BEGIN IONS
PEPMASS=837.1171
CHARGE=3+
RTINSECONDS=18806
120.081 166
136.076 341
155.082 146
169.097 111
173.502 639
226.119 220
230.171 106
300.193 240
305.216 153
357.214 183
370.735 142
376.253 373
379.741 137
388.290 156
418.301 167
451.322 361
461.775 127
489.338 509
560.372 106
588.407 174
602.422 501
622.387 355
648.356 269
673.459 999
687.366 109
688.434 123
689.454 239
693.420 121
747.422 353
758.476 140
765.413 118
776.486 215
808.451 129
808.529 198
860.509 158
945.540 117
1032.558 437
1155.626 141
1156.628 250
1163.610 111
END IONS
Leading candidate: [+304.2071]-AIAQSQSVQESMESLLQSIR - high
Mods: a TMTpro tag on the N-terminus
Formula: C99[13C]7H182N28[15N]2O37S
Calculated mass: 2508.3178 Da
Precursor mass error: +4.6 ppm
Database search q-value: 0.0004
Source protein: Microtubule-actin cross-linking factor 1, isoforms 1/2/3/4 (Macf1, Q9QXZ0)
Location: 4072-4091
Species: Mus musculus
Neutral mass: 2508.329 Da
Explained peaks: {"y8": 945.54, "y10 +SM": 1163.61, "b1 +[+304.2071]-A": 376.25, "b2 +I": 489.34, "b3 +A": 560.37, "b4 +Q": 688.43, "whole tag": 305.22}
Apparently also in the isolation window: [+304.2071]-LAVTSYTDIADLMDAGNK[+304.2071]/3 at m/z 836.12, with y1 451.32, b3 588.41, y3 622.39, b4 689.45, y4 693.42, b5 776.49, y5 808.45, b8 1155.63

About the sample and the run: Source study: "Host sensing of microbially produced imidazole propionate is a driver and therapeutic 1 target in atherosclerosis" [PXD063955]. Source species: Mus musculus. The proteins had been digested by trypsin. Instrument and fragmentation method: Orbitrap Fusion, HCD.